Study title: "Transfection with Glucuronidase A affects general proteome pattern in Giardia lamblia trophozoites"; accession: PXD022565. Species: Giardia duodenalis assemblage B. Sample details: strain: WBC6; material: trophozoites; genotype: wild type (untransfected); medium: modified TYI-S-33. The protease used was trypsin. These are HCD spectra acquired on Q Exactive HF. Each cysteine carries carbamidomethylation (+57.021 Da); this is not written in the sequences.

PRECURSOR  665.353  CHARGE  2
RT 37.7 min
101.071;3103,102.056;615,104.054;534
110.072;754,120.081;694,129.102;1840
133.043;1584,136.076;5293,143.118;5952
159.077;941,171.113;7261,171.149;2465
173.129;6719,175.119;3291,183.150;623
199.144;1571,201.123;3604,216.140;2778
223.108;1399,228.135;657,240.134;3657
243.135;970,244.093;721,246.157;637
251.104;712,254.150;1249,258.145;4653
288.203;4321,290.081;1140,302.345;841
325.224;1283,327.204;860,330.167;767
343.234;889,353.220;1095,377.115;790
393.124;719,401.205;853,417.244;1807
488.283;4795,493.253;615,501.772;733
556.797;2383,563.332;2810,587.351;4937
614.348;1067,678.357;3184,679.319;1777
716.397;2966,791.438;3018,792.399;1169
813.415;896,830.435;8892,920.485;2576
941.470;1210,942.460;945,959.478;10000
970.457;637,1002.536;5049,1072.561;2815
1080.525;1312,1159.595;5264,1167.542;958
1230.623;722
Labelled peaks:
imm. E	102.06
a2	143.12
int AS	159.08
b2	171.11
int SL-28	173.13
y1	175.12
int SL	201.12
b3-18	240.13
int LE	243.14
int EN	244.09
b3	258.15
y2	288.20
int SLE	330.17
b4-18	353.22
int ASLE	401.21
y3	417.24
y4	488.28
y5	587.35
y6	716.40
y7-17	813.42
y7	830.44
y8-18	941.47
y8-17	942.46
y8	959.48
y9	1072.56
y10	1159.60
y11	1230.62
Putative peptide: VASLENEVAELR
Confidence in the match: 0.99
Theoretical neutral mass: 1328.6936 Da | Backbone bonds with an ion: 11 of 11 | Organism: Giardia duodenalis | Residues whose order the peaks leave open: none
Probable second peptide in the scan: YSCELDGFIAR [z=2] - y2 246.16, b2 251.10, y5 563.33, y6 678.36, y7 791.44, y8 920.49, y10 1167.54